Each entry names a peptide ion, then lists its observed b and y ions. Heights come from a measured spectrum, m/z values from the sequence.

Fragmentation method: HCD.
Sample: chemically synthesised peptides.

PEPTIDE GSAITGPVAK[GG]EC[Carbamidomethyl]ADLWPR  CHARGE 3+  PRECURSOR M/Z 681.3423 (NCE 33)
145.061   8.0 "b2+"
175.119   16.0 "y1+"
216.098   27.0 "b3+"
272.172   87.0 "y2+"
329.182   14.0 "b4+"
430.230   12.0 "b5+"
458.251   44.0 "y3+"
487.251   6.0 "b6+"
571.335   57.0 "y4+"
644.809   6.0 "y9++"
680.327   15.0 "y10++"
686.362   36.0 "y5+"
757.399   31.0 "y6+"
778.388   48.0 "y12++"
806.899   25.0 "y13++"
857.422   28.0 "y14++"
917.430   61.0 "y7+"
1046.472   100.0 "y8+"
1288.610   55.0 "y9+"
1359.647   68.0 "y10+"
1458.716   10.0 "y11+"

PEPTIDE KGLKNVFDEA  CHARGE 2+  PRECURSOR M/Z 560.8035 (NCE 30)
186.124   12.7 "b2+"
219.098   30.9 "y2+"
299.208   14.6 "b3+"
334.124   21.8 "y3+"
394.245   12.7 "b7++"
427.303   18.2 "b4+"
451.758   100.0 "b8++"
481.193   16.4 "y4+"
516.280   72.7 "b9++"
640.414   36.4 "b6+"
787.482   58.2 "b7+"
902.509   83.7 "b8+"
992.505   47.3 "y9+"
1031.552   10.9 "b9+"

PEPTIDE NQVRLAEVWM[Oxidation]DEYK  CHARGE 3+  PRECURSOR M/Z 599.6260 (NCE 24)
147.113   8.5 "y1+"
243.109   26.8 "b2+"
249.643   1.2 "b4++"
306.185   2.4 "b5++"
310.176   13.4 "y2+"
341.703   9.8 "b6++"
351.144   1.2 "y5++"
406.225   35.4 "b7++"
439.219   3.7 "y3+"
444.184   46.3 "y6++"
455.759   12.2 "b8++"
493.718   21.9 "y7++"
498.278   2.4 "b4+"
548.799   4.9 "b9++"
554.246   18.3 "y4+"
558.239   1.2 "y8++"
611.362   4.9 "b5+"
622.316   4.9 "b10++"
679.830   1.2 "b11++"
682.399   14.6 "b6+"
701.281   53.7 "y5+"
728.350   25.6 "y11++"
777.885   90.2 "y12++"
811.442   67.1 "b7+"
841.914   9.8 "y13++"
887.360   100.0 "y6+"
910.510   41.5 "b8+"
986.429   25.6 "y7+"
1096.590   2.4 "b9+"
1115.471   14.6 "y8+"

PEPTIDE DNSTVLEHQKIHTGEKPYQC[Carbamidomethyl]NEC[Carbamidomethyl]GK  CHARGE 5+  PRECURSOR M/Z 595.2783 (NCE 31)
147.113   38.5 "y1+"
204.134   15.4 "y2+"
230.077   76.9 "b2+"
364.165   30.8 "y3+"
578.232   46.1 "y9++"
607.250   23.1 "y5+"
650.305   23.1 "y16+++"
735.311   46.1 "y12++"
738.677   92.3 "y18+++"
767.281   46.1 "y6+"
781.692   53.9 "y19+++"
785.835   30.8 "y13++"
819.386   100.0 "y20+++"
852.409   38.5 "y21+++"
854.364   30.8 "y14++"
974.954   23.1 "y16++"
1155.456   46.1 "y9+"

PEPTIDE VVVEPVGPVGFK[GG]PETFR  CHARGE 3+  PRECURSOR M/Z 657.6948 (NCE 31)
175.119   3.0 "y1+"
199.144   58.0 "b2+"
298.213   13.0 "b3+"
322.187   2.0 "y2+"
325.169   5.0 "y5++"
423.235   4.0 "y3+"
427.255   5.0 "b4+"
446.238   4.0 "y6++"
519.772   2.0 "y7++"
548.283   4.0 "y8++"
552.278   2.0 "y4+"
646.343   18.0 "y10++"
649.330   49.0 "y5+"
674.854   41.0 "y11++"
680.398   2.0 "b7+"
724.388   5.0 "y12++"
772.915   100.0 "y13++"
837.436   8.0 "y14++"
886.970   4.0 "y15++"
891.468   12.0 "y6+"
1038.537   7.0 "y7+"
1095.558   23.0 "y8+"
1194.627   2.0 "y9+"
1291.679   9.0 "y10+"
1348.701   11.0 "y11+"
1447.769   2.0 "y12+"
1544.822   2.0 "y13+"

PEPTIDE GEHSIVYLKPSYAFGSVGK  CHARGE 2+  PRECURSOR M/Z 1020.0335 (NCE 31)
147.113   7.0 "y1+"
204.134   23.0 "y2+"
303.203   7.0 "y3+"
324.130   34.0 "b3+"
390.235   6.0 "y4+"
411.162   57.0 "b4+"
447.256   19.0 "y5+"
524.246   39.0 "b5+"
594.325   17.0 "y6+"
623.315   60.0 "b6+"
665.362   10.0 "y7+"
786.378   36.0 "b7+"
828.425   10.0 "y8+"
858.472   3.0 "y16++"
868.936   4.0 "b16++"
899.462   36.0 "b8+"
915.457   7.0 "y9+"
918.470   4.0 "b17++"
927.001   11.0 "y17++"
1012.510   100.0 "y10+"
1140.605   39.0 "y11+"
1253.689   18.0 "y12+"
1416.752   45.0 "y13+"
1515.821   32.0 "y14+"
1628.905   8.0 "y15+"
1715.937   8.0 "y16+"

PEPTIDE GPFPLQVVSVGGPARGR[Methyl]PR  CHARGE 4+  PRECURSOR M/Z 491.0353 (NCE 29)
155.081   54.0 "b2+"
302.150   13.0 "b3+"
346.209   4.0 "y10+++"
375.220   6.0 "y11+++"
399.203   1.0 "b4+"
408.242   7.0 "y12+++"
412.254   1.0 "y7++"
440.765   4.0 "y8++"
441.265   5.0 "y13+++"
469.276   32.0 "y9++"
483.951   5.0 "y14+++"
512.287   1.0 "b5+"
518.810   16.0 "y10++"
521.646   7.0 "y15+++"
553.997   100.0 "y16+++"
562.326   94.0 "y11++"
603.020   37.0 "y17+++"
611.860   69.0 "y12++"
640.345   9.0 "b6+"
661.394   58.0 "y13++"
725.423   69.0 "y14++"
739.414   8.0 "b7+"
781.966   27.0 "y15++"